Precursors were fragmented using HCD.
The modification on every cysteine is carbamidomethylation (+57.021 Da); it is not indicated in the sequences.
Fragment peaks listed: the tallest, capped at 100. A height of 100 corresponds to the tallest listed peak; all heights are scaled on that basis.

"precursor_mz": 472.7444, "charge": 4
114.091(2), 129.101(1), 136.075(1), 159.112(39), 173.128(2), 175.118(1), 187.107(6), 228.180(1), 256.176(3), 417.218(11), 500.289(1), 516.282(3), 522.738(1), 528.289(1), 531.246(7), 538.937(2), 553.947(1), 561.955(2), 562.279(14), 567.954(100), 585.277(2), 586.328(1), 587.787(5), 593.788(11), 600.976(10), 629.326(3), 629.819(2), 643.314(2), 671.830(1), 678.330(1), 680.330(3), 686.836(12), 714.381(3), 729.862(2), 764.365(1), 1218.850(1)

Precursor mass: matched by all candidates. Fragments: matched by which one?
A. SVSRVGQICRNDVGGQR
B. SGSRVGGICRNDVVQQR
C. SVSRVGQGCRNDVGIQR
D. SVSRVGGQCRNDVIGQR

A
Matched b and y fragment ions: 14 for A, 4 for B, 10 for C and 8 for D.

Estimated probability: 0.99
Identified fragments: 175.118 = y1, 417.218 = y4, 516.282 = y5, 531.246 = y9^2+, 587.787 = y10^2+, 680.330 = y12^2+, 729.862 = y13^2+, 567.954 = y15^3+, 600.976 = y16^3+, 187.107 = b2, 586.328 = b6, 714.381 = b7, 629.326 = b11^2+, 686.836 = b12^2+, 678.330 = b12-17^2+, 159.112 = a2, 228.180 = int(RV-28), 256.176 = int(RV)